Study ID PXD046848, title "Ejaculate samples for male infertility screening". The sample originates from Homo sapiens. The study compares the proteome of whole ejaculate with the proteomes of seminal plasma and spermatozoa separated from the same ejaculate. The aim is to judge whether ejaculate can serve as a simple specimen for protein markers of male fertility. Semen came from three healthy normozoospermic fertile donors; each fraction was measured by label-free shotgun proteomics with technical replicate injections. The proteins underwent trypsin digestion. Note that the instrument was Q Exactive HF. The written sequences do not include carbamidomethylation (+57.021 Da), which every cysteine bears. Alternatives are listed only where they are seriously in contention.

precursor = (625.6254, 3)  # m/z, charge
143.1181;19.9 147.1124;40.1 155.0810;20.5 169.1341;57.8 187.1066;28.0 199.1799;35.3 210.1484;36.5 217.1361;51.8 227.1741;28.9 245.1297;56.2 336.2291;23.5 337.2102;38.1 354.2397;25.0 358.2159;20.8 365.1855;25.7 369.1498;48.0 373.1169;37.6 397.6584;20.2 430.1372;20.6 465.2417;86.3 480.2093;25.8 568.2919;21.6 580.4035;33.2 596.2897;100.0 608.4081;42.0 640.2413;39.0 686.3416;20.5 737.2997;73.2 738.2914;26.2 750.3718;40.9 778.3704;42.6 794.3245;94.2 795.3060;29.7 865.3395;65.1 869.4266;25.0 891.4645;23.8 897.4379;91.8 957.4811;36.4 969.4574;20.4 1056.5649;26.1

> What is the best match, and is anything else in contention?
1. DVLHMPGFLAGPCDMSK (0.99)

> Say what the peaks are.
y1+ (147.1124); y3+ (365.1855); y4+ (480.2093); y5+ (640.2413); y6+ (737.2997); y6++ (369.1498); y7+ (794.3245); y7++ (397.6584); y8+ (865.3395); b4+ (465.2417); b5+ (596.2897); b7+ (750.3718); b8+ (897.4379); a2+ (187.1066); a5+ (568.2919); a8+ (869.4266); int. PG (155.0810); int. PCD (373.1169); int. GPCD (430.1372)